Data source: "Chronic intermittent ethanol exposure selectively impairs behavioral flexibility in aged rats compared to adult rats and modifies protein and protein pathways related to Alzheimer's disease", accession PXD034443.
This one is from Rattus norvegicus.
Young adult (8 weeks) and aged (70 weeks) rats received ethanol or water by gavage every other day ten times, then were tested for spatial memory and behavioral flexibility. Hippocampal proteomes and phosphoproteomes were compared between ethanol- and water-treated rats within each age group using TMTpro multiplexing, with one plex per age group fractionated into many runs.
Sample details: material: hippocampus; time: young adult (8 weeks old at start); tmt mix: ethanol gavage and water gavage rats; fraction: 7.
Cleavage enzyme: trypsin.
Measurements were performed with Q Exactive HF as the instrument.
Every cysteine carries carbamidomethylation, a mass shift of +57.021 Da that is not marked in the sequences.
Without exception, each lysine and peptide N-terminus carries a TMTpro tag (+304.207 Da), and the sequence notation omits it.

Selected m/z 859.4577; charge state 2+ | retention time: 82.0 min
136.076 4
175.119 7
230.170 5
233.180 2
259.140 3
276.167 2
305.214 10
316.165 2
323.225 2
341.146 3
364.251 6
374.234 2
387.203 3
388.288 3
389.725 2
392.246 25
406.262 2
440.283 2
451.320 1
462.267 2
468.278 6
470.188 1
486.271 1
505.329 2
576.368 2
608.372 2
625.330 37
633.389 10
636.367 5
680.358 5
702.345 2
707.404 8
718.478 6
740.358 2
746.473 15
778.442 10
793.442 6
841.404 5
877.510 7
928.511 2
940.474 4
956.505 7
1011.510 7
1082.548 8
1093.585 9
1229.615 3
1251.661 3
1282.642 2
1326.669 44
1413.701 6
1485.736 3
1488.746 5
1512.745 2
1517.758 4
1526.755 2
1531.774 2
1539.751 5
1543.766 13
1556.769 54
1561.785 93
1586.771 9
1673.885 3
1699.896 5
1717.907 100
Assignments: y(1) (175.119) | y(2) (276.167) | y(4) (462.267) | y(5) (625.330) | y(6) (740.358) | y(7) (841.404) | y(8) (940.474) | y(9) (1011.510) | y(10) (1082.548) | y(11) (1229.615) | y(12) (1326.669) | b(1) (392.246) | b(3) (636.367) | b(4) (707.404) | b(5) (778.442) | b(6) (877.510) | b(8) (1093.585) | y(2)-NH3 (259.140) | a(1) (364.251) | a(3) (608.372) | precursor (1717.907) | int. PFA (316.165) | int. PFAA (387.203) | int. PFAAV (486.271) | Imm-Y (136.076) | whole tag (305.214)
Sequences that fit: {"SPFAAVTDYSVTR": 0.99}
Molecular formula: C71[13C]7H121N17[15N]2O24
Explained intensity: 51%
Cleavages seen: 11 of 12
Measured neutral mass: 1716.901 Da
Residues whose order the peaks leave open: S10-V11